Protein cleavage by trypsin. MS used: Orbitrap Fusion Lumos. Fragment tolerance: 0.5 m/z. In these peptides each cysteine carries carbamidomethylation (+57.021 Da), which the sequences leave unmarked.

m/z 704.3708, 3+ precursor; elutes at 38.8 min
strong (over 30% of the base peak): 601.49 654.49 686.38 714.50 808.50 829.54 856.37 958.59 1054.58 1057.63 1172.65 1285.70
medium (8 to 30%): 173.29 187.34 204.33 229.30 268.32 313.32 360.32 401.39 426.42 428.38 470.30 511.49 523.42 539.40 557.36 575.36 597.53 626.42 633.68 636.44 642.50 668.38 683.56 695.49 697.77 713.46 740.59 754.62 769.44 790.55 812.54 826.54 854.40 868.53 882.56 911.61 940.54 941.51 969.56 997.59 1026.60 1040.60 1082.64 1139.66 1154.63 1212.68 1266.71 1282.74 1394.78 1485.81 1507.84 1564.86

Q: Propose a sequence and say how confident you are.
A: ATIDPGASILDVEDIRQLGQ
Est. probability: 99%
Next best: none found

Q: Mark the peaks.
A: 958.59 -> y8+, 1172.65 -> y10+, 829.54 -> y7+, 714.50 -> y6+, 601.49 -> y5+, 1285.70 -> y11+, 1054.58 -> b11+, 856.37 -> y16++, 1057.63 -> y9+, 808.50 -> b9-H2O+, 826.54 -> b9+, 626.42 -> b7+, 941.51 -> y8-NH3+, 695.49 -> b8-H2O+, 713.46 -> b8+, 401.39 -> b4+, 1154.63 -> y10-H2O+, 812.54 -> y7-NH3+, 940.54 -> y8-H2O+, 1282.74 -> b13+, 173.29 -> b2+, 1040.60 -> y9-NH3+, 268.32 -> b3-H2O+, 470.30 -> b10++ or a5+, 1485.81 -> y13+

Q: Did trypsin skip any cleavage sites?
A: The chain stayed uncut after R16, which makes 1.

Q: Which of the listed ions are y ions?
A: y5, y6, y7, y8, y9, y10, y11, y13 and y16.